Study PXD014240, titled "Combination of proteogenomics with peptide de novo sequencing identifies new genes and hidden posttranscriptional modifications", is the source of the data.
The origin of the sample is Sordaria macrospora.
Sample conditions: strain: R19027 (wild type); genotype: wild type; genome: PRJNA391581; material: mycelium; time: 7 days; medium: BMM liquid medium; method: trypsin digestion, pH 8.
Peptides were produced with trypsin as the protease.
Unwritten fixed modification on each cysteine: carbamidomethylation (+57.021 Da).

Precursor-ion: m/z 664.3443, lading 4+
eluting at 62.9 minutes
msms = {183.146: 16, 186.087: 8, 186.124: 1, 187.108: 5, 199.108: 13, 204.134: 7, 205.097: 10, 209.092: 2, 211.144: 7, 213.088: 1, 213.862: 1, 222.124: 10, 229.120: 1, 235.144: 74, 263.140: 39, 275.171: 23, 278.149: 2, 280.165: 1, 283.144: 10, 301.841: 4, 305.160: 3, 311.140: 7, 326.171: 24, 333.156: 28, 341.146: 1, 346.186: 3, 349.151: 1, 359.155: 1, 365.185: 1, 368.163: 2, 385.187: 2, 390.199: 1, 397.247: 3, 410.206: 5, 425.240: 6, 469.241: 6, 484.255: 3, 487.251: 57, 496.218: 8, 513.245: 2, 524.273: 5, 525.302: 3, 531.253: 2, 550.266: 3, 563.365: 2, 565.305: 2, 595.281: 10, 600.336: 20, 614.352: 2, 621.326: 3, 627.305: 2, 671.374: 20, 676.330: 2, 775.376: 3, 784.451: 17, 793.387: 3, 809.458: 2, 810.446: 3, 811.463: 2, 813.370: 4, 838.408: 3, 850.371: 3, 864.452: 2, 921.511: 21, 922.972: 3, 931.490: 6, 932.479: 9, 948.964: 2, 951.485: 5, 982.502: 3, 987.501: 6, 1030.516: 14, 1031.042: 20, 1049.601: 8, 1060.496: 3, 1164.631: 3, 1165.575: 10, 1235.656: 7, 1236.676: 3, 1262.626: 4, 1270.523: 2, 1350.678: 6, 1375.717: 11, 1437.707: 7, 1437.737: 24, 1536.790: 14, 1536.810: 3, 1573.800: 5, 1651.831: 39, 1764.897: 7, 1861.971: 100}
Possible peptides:
* VYFGQPTPIDVSDADKHLALPDAGK [confident, 99%]
Modified residues: none; Theoretical neutral mass: 2653.3388 Da; Precursor error: +3.5 ppm; Matched intensity: 76%; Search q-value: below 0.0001; Organism: Sordaria macrospora; Order not fixed by the main ion series: V1-Y2, G4-Q5, P6-T7, G24-K25
Annotated peaks: 204.13 y2; 275.17 y3; 390.20 y4; 487.25 y5; 600.34 y6; 671.37 y7; 784.45 y8; 921.51 y9; 1049.60 y10; 525.30 y10 2+; 1164.63 y11; 1235.66 y12; 1350.68 y13; 1437.74 y14; 1536.81 y15; 1651.83 y16; 1764.90 y17; 1861.97 y18; 931.49 y18 2+; 621.33 y18 3+; 263.14 b2; 410.21 b3; 595.28 b5; 793.39 b7; 186.12 y2-H2O; 187.11 y2-NH3; 469.24 y5-H2O; 922.97 y18-NH3 2+; 775.38 b7-H2O; 235.14 a2; 186.09 internal-GQ; 199.11 internal-PT; 205.10 internal-FG; 211.14 internal-PI; 213.09 internal-PD; 229.12 internal-ID; 283.14 internal-YF-CO; 311.14 internal-YF; 326.17 internal-PID; 333.16 internal-FGQ; 341.15 internal-PDAG; 368.16 internal-YFG; 425.24 internal-PIDV; 496.22 internal-YFGQ; 524.27 internal-PTPID